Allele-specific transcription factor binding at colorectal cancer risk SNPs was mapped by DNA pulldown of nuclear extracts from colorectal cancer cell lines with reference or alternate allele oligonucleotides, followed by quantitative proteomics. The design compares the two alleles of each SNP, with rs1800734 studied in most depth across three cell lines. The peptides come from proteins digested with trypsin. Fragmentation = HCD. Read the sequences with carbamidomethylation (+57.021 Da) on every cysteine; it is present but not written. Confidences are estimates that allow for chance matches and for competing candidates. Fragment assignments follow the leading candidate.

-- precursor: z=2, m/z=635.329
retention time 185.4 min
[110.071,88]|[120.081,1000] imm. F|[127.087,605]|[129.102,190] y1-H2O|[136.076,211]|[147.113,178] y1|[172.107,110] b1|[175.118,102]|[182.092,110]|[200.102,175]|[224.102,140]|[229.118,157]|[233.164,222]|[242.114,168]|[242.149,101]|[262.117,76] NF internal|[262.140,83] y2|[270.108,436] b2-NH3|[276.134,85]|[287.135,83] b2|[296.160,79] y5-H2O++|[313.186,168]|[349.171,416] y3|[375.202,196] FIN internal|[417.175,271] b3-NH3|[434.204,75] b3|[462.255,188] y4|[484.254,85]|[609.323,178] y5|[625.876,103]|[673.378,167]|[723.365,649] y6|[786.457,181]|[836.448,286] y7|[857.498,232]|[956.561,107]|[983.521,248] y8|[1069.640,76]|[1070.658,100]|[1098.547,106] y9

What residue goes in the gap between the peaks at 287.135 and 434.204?
Observed difference: 147.069. Matching residue: phenylalanine (F). Residue mass: 147.068.

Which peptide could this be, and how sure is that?
(carb)-KDFINFISDK (99%)
Apparently also in the isolation window: QALVAIFTHLR (2+, m/z 634.88): y1 175.118, b2 200.102, b3 313.186, y5 673.378, y6 786.457, y7 857.498, y8 956.561